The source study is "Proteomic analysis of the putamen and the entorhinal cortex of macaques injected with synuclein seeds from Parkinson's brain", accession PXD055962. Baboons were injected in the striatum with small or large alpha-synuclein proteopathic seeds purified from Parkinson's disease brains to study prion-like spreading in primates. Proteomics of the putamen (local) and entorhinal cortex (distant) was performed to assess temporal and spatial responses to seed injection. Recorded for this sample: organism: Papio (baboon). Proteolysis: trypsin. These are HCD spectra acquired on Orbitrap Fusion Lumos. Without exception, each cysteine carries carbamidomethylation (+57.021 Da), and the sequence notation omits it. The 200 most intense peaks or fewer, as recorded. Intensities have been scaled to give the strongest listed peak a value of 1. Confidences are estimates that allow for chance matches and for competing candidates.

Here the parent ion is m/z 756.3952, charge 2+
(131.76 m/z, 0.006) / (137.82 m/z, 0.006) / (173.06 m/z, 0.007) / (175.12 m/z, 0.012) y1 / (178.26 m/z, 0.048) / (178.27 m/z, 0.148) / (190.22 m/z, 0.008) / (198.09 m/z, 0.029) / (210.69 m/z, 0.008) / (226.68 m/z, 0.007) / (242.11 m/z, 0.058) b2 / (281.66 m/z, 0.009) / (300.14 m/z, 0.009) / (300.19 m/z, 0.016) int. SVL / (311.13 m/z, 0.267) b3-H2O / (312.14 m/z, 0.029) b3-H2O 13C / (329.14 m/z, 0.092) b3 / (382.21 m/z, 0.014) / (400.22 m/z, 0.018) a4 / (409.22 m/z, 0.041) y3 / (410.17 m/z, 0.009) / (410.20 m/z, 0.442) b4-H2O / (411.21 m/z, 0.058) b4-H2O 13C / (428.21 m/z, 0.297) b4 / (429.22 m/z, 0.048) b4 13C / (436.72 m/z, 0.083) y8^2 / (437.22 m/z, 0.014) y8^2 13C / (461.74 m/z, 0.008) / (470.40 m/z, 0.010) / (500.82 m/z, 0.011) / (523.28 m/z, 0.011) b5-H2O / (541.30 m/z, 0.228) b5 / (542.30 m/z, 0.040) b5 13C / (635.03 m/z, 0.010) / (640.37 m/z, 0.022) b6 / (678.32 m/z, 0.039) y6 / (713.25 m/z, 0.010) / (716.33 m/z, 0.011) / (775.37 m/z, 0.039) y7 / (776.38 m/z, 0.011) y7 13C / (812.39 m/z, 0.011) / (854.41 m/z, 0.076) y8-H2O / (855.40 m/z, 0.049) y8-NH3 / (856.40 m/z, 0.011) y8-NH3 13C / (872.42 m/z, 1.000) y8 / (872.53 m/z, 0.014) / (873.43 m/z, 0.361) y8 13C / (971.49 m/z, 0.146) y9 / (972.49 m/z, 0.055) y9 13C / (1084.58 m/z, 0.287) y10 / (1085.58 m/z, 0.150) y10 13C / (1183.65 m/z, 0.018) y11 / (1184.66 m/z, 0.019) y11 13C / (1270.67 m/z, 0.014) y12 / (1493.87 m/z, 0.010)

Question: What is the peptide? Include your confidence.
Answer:
1) (ac)-AQSVLVPPGPDSFR (prob. 0.99)